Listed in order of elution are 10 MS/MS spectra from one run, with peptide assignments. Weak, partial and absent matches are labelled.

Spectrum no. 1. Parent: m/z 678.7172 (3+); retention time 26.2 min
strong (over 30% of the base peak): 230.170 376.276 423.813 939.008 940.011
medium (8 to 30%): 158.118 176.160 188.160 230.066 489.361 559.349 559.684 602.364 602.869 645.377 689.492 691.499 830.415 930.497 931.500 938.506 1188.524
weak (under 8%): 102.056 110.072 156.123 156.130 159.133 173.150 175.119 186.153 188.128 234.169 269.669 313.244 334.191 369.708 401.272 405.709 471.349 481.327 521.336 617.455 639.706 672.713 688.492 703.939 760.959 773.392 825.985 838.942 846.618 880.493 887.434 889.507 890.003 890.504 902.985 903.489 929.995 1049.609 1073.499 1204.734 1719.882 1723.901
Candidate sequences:
* (tmt)-EENK(succ)GGEDK(tmt)LK(tmt)	0.85
Modifications: a TMT 6/10/11-plex tag on the N-terminus, succinylation on K4, a TMT 6/10/11-plex tag on K9 and a TMT 6/10/11-plex tag on K11
Molecular formula: C79[13C]12H151N18[15N]3O30
Precursor mass error: +2.4 ppm
Ions assigned:
m/z 102.06: E immonium
m/z 230.17: whole tag
m/z 376.28: y1
m/z 423.81: y3++
m/z 471.35: y2-H2O
m/z 481.33: y4++
m/z 489.36: y2
m/z 602.87: y7++
m/z 672.71: parent-H2O+++
m/z 773.39: b9++
m/z 830.42: b4
m/z 846.62: y3
m/z 887.43: b5
m/z 1073.50: b7
m/z 1188.52: b8
m/z 1204.73: y7

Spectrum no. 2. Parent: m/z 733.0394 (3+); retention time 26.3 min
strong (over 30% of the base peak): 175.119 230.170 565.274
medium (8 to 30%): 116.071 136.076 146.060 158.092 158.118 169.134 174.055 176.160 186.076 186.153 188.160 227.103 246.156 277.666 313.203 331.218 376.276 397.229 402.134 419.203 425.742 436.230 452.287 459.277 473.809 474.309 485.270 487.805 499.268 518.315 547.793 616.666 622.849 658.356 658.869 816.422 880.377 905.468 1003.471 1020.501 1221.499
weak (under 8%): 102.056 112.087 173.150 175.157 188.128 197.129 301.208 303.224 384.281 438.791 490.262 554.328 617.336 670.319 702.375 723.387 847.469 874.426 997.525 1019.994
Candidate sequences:
* (tmt)-M(ox)AESSESLSASSPARQRR isolated at M+2	0.35
Ions assigned:
m/z 102.06: E immonium
m/z 112.09: R-NH3 immonium
m/z 158.09: y1-NH3
m/z 175.12: y1
m/z 331.22: y2
m/z 459.28: y3
m/z 658.36: y12++
m/z 874.43: y16++
m/z 880.38: b6

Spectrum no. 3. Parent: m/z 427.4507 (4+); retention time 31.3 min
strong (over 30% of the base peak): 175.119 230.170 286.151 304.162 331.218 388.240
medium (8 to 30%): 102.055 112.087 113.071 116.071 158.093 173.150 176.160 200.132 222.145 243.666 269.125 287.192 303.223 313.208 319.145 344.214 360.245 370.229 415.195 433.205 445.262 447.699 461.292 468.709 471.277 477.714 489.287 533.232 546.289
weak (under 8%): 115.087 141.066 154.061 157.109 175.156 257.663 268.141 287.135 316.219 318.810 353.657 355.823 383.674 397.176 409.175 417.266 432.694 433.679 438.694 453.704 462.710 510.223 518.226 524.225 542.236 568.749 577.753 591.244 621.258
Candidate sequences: unknown

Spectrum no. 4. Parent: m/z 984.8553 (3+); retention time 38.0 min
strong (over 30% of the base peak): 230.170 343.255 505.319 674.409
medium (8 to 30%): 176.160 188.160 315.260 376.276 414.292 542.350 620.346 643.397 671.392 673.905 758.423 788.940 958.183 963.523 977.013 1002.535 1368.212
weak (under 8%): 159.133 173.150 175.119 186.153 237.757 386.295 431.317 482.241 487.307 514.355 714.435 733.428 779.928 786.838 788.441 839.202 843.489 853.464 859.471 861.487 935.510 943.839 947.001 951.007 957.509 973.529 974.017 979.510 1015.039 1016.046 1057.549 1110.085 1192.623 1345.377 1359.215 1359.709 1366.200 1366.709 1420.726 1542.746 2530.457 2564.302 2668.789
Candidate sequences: unassigned

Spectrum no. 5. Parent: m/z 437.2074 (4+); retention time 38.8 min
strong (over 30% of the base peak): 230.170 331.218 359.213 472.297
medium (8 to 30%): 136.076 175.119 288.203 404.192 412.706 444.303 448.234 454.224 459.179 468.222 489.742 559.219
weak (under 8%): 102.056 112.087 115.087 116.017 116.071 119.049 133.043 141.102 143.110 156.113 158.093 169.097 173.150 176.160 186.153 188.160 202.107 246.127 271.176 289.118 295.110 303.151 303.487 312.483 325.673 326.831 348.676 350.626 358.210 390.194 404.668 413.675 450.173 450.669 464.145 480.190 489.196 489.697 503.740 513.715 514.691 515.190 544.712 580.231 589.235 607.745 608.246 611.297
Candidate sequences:
* (tmt)-ELPAEQAEYC(cam)IR with a calcium ion in place of two protons (+37.947 Da) (unlocalised)	0.90
Ions assigned:
m/z 102.06: E immonium
m/z 112.09: R-NH3 immonium
m/z 133.04: C(cam) immonium
m/z 136.08: Y immonium
m/z 141.10: int(PA-CO)
m/z 158.09: y1-NH3
m/z 169.10: int(PA)
m/z 175.12: y1
m/z 230.17: whole tag
m/z 271.18: y2-NH3
m/z 288.20: y2
m/z 331.22: a1
m/z 359.21: b1
m/z 444.30: a2
m/z 448.23: y3
m/z 464.15: int(PAE(ca)Q)
m/z 472.30: b2
m/z 544.71: y8-H2O++
m/z 580.23: y9-H2O++
m/z 589.24: y9++
m/z 611.30: y4

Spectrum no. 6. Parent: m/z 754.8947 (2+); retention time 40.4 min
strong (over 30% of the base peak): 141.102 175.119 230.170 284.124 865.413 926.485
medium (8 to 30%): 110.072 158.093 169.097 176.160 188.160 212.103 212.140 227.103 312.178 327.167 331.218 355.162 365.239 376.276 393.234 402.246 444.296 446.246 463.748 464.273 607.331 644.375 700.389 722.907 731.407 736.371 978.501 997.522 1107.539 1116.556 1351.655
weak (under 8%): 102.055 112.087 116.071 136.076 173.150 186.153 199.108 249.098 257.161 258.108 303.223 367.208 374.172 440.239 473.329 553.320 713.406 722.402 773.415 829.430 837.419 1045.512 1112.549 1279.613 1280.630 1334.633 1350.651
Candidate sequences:
* (tmt)-YAE(me)EELEQVR	0.85
Modifications: a TMT 6/10/11-plex tag on the N-terminus and methylation on E3
Molecular formula: C63[13C]4H106N15[15N]O23
Precursor mass error: +1.8 ppm
Ions assigned:
m/z 102.06: E immonium
m/z 112.09: R-NH3 immonium
m/z 136.08: Y immonium
m/z 158.09: y1-NH3
m/z 175.12: y1
m/z 230.17: whole tag
m/z 257.16: y2-NH3
m/z 365.24: a1
m/z 393.23: b1
m/z 402.25: y3
m/z 464.27: b2
m/z 607.33: b3
m/z 644.38: y5
m/z 736.37: b4
m/z 773.42: y6
m/z 837.42: a5
m/z 865.41: b5
m/z 978.50: b6
m/z 1045.51: y8
m/z 1107.54: b7
m/z 1116.56: y9

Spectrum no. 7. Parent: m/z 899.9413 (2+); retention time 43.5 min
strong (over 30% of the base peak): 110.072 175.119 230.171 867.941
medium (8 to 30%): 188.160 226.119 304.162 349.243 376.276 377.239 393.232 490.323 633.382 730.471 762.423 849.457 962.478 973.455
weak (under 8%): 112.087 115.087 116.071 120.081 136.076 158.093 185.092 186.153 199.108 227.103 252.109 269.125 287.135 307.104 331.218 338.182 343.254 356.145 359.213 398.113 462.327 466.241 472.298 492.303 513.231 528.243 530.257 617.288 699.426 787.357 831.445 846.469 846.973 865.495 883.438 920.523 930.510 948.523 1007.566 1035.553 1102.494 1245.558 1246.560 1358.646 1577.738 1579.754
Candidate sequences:
* (tmt)-FLE(me)ESVSM(ox)SPEER	0.90
Modifications: a TMT 6/10/11-plex tag on the N-terminus, methylation on E3 and oxidation on M8
Molecular formula: C74[13C]4H124N17[15N]O28S
Precursor mass error: +1.3 ppm
Ions assigned:
m/z 112.09: R-NH3 immonium
m/z 120.08: F immonium
m/z 158.09: y1-NH3
m/z 175.12: y1
m/z 230.17: whole tag
m/z 287.14: y2-NH3
m/z 304.16: y2
m/z 349.24: a1
m/z 356.15: int(PEE)
m/z 377.24: b1
m/z 462.33: a2
m/z 490.32: b2
m/z 513.23: y4-NH3
m/z 530.26: y4
m/z 617.29: y5
m/z 633.38: b3
m/z 762.42: b4
m/z 787.36: y7-CH4SO
m/z 831.45: b5-H2O
m/z 849.46: b5
m/z 867.94: parent-CH4SO++
m/z 920.52: a6
m/z 930.51: b6-H2O
m/z 948.52: b6
m/z 973.46: y9-CH4SO
m/z 1007.57: a7
m/z 1035.55: b7
m/z 1102.49: y10-CH4SO
m/z 1245.56: y11-CH4SO
m/z 1246.56: y11-CH4SO isotope
m/z 1358.65: y12-CH4SO

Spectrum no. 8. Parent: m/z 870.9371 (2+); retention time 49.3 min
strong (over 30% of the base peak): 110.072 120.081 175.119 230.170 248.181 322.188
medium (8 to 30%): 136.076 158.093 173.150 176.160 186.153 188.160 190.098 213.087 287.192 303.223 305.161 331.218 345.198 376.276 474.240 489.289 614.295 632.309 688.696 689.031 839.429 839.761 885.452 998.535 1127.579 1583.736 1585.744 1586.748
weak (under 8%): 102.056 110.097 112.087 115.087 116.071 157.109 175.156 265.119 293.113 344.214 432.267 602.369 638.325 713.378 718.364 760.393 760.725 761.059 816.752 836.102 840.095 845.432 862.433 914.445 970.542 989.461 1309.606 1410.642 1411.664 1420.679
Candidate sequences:
* (tmt)-TTGLD(-h2o)EGLEYEFR	0.75
* (tmt)-TTGLDE(-h2o)GLEYEFR	0.10
Same sequence; the site is what is uncertain.
Ions assigned under the best match:
m/z 102.06: E immonium
m/z 112.09: R-NH3 immonium
m/z 120.08: F immonium
m/z 136.08: Y immonium
m/z 157.11: y1-H2O
m/z 158.09: y1-NH3
m/z 175.12: y1
m/z 230.17: whole tag
m/z 303.22: a1
m/z 305.16: y2-NH3
m/z 322.19: y2
m/z 331.22: b1
m/z 432.27: b2
m/z 489.29: b3
m/z 602.37: b4
m/z 614.30: y4
m/z 885.45: b7
m/z 970.54: a8
m/z 998.54: b8
m/z 1127.58: b9
m/z 1309.61: y11
m/z 1410.64: y12

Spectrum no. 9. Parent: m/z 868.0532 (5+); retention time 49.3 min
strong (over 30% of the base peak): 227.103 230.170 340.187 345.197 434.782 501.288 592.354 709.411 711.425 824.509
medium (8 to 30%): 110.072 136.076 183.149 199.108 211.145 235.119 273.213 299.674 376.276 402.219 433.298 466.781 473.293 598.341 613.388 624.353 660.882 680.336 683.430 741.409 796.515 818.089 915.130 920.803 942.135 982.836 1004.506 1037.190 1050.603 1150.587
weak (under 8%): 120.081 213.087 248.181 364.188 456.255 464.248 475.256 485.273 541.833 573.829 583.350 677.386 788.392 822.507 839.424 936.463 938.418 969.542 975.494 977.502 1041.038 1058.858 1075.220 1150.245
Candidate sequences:
* (tmt)-N(deam)GVPLLPELYSVPPDRVDEEYQNPHTVDRVPM(ox)GK(tmt)	0.75
* (tmt)-N(deam)GVPLLPELYSVPPDRVDEEYQNPHTVDRVP(ox)MGK(tmt)	0.10
Same sequence; the site is what is uncertain.
Ions assigned under the best match:
m/z 110.07: H immonium
m/z 136.08: Y immonium
m/z 183.15: int(PL-CO)
m/z 199.11: int(PE-CO)
m/z 211.15: int(PL)
m/z 213.09: int(PD)
m/z 227.10: int(PE)
m/z 230.17: whole tag
m/z 235.12: int(PH)
m/z 340.19: int(LPE)
m/z 345.20: b1
m/z 364.19: int(LYS)
m/z 376.28: y1
m/z 402.22: b2
m/z 433.30: y2
m/z 434.78: y6-CH4SO++
m/z 466.78: y6++
m/z 473.29: a3
m/z 501.29: b3
m/z 541.83: y8-CH4SO++
m/z 573.83: y8++
m/z 592.35: y9-CH4SO++
m/z 598.34: b4
m/z 613.39: y4-CH4SO
m/z 624.35: y9++
m/z 677.39: y4
m/z 680.34: int(PPDRVD)
m/z 683.43: a5
m/z 709.41: y11-CH4SO++
m/z 711.43: b5
m/z 741.41: y11++
m/z 796.52: a6
m/z 824.51: b6
m/z 942.14: y22+++
m/z 1050.60: b8

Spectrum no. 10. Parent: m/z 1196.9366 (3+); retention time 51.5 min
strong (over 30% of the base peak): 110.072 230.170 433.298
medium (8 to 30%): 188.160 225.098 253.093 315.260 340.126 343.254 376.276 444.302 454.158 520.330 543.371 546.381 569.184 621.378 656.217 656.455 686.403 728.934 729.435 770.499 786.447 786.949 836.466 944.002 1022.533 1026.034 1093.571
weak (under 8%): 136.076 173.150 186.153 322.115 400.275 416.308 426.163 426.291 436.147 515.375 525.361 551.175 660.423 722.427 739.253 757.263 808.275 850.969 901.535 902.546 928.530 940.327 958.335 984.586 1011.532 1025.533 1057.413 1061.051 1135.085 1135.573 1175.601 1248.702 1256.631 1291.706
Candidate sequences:
* (tmt)-LTVLNMM(ox)K(tmt)DDEGEYAFYAGENTTSGK(tmt) isolated at M+1	0.90
* (tmt)-LTVLNM(ox)MK(tmt)DDEGEYAFYAGENTTSGK(tmt) isolated at M+1	0.05
Same sequence; the site is what is uncertain.
Modifications: a TMT 6/10/11-plex tag on the N-terminus, oxidation on M7, a TMT 6/10/11-plex tag on K8 and a TMT 6/10/11-plex tag on K26
Molecular formula: C148[13C]12H250N33[15N]3O52S2
Ions assigned under the best match:
m/z 136.08: Y immonium
m/z 230.17: whole tag
m/z 315.26: a1
m/z 343.25: b1
m/z 376.28: y1
m/z 416.31: a2
m/z 426.29: b2-H2O
m/z 433.30: y2
m/z 444.30: b2
m/z 515.38: a3
m/z 520.33: y3
m/z 525.36: b3-H2O
m/z 543.37: b3
m/z 621.38: y4
m/z 656.46: b4
m/z 722.43: y5
m/z 770.50: b5
m/z 836.47: y6
m/z 901.54: b6
m/z 902.55: b6 isotope
m/z 1022.53: y8
m/z 1093.57: y9
m/z 1256.63: y10

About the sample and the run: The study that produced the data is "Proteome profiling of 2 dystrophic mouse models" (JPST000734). Organism(s): Mus musculus. Conditions of this sample: strain: C57BL/6 background; material: tibialis anterior muscle; health: mixed: healthy and Duchenne muscular dystrophy models; time: 80 weeks of age; multiplexed genotypes: wild type, mdx, mdx52 (3 mice each); fraction: IEF fraction 34. The peptides result from digestion with trypsin. Fragmentation: HCD; instrument: Q Exactive.